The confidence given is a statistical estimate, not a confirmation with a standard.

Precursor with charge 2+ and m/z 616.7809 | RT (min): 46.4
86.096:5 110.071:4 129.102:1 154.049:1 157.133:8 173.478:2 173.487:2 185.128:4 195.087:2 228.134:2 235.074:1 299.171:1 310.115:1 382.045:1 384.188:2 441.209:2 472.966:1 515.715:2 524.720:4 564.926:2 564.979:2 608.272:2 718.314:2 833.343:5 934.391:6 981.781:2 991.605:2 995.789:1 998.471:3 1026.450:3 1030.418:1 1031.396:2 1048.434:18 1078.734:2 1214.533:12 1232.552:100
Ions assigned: y(3) +HDL (384.188), y(4) +G (441.209), y(6) +NY (718.314), y(7) +D (833.343), y(8) +T (934.391), y(9) +N (1048.434), y(9)^2 (524.720), b(2) +AL (185.128), b(3) +N (299.171), y(9)-H2O (1030.418), y(9)-H2O^2 (515.715), a(2) (157.133), precursor-NH3^2 (608.272), precursor (1232.552), int. GHD (310.115), imm L/I (86.096), imm H (110.071)
Putative peptide: ALNTDNYGHDL
Conf.: confident
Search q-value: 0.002

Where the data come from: The sample material stems from Homo sapiens. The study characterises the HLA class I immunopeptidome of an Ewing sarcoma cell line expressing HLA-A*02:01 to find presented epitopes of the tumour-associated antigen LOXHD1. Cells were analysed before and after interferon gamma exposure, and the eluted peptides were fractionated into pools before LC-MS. Experimental condition: run type: fraction series; strain: SK-N-MC expressing HLA-A*02:01; material: cells; health: Ewing sarcoma; treatment: untreated; extract: HLA class I peptides (bb7.2 immunoprecipitation); fraction: 5. The experiment did not involve protease digestion of the sample. The instrument used was Orbitrap Fusion.